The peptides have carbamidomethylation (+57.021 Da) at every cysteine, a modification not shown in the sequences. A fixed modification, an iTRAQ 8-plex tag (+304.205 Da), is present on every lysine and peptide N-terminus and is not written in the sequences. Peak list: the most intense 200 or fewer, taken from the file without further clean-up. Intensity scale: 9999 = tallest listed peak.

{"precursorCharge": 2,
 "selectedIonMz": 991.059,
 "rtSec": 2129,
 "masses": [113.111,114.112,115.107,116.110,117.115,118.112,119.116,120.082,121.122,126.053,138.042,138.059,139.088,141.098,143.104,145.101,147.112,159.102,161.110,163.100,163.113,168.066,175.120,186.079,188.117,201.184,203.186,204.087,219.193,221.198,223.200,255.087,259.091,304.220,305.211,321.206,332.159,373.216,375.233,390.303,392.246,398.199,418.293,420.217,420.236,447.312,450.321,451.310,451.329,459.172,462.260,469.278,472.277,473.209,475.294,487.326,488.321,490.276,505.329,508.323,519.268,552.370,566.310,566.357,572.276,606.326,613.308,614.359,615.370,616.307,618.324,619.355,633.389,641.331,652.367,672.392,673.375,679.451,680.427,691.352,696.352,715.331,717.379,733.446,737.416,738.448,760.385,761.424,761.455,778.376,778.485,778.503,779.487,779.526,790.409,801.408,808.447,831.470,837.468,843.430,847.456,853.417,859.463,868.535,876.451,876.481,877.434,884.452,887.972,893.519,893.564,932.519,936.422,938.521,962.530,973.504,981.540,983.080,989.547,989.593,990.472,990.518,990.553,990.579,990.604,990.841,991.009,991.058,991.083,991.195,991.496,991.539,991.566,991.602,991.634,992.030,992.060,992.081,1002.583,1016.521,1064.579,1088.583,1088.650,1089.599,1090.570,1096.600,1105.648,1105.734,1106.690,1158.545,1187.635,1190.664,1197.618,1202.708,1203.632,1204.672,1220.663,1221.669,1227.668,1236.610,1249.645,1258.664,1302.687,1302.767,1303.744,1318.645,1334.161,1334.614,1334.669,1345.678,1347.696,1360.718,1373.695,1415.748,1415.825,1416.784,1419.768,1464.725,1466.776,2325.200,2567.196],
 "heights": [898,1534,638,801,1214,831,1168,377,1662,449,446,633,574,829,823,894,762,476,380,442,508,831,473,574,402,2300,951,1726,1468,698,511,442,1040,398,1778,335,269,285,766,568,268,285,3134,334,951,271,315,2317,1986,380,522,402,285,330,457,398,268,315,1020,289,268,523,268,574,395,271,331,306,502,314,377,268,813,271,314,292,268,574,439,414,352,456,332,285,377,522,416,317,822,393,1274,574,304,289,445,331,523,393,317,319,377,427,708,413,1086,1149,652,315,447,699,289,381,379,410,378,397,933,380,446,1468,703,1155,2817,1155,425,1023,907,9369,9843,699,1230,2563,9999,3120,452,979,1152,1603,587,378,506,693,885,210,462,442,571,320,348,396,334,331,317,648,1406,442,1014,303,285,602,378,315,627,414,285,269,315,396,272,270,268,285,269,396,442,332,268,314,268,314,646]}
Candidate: ISQQDIVDVLDK (99%)
Modified residues: only the fixed ones | Elemental formula: C73[13C]14H149N21[15N]2O28 | Neutral mass: 1980.103 Da
Labelled peaks: 451.310 y1, 566.357 y2, 679.451 y3, 778.503 y4, 893.519 y5, 1105.648 y7, 1220.663 y8, 418.293 b1, 505.329 b2, 633.389 b3, 761.455 b4, 876.481 b5, 1088.650 b7, 1203.632 b8, 1302.687 b9, 1415.825 b10, 1202.708 y8-H2O, 487.326 b2-H2O, 615.370 b3-H2O, 859.463 b5-NH3, 390.303 a1, 733.446 a4, 991.083 parent^2, 305.211 intact tag, 113.111 tag reporter, 114.112 tag reporter, 115.107 tag reporter, 116.110 tag reporter, 117.115 tag reporter, 118.112 tag reporter, 119.116 tag reporter, 121.122 tag reporter, 488.321 b2-H2O isotope, 1221.669 y8 isotope

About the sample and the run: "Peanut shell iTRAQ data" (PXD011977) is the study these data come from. Material from Arachis hypogaea was analysed. Sample details: run type: fraction series; material: shell; extract: high-pH reversed-phase peptide fraction; itraq channels: mixed treatment conditions. Protease for the digest: trypsin. Instrument = TripleTOF 5600.